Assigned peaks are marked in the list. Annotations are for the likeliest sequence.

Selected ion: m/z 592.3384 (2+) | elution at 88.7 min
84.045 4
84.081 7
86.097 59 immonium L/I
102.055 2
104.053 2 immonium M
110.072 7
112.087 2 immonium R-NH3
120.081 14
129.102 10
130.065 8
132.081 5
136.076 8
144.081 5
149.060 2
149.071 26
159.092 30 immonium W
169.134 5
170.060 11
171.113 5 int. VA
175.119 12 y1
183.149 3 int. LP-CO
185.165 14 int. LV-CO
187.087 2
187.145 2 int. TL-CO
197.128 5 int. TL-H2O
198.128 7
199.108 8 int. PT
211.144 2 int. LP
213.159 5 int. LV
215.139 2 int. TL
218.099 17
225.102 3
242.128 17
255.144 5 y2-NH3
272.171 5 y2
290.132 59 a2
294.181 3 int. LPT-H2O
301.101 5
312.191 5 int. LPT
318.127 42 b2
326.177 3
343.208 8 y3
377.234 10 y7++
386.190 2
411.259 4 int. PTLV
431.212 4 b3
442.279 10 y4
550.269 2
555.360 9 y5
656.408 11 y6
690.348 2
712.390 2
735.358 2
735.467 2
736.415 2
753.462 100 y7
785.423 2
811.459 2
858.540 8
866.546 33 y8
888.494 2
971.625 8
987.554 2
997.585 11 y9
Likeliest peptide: WMLPTLVAPR (very high)
Formula: C56H90N14O12S
Calculated monoisotopic mass: 1182.6583 Da
Mass error: +3.3 ppm
Intensity explained: 70%
From protein: von Willebrand factor type A domain protein (MXAN_0776, Q1DE81)
Protein's organism: Myxococcus xanthus
Observed mass: 1182.662 Da

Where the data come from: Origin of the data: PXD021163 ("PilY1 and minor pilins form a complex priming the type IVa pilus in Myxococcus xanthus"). Sample organism: Myxococcus xanthus DK 1622. Conditions of this sample: strain: DK1622 derivative. The digestion used trypsin. Data acquired on Q Exactive.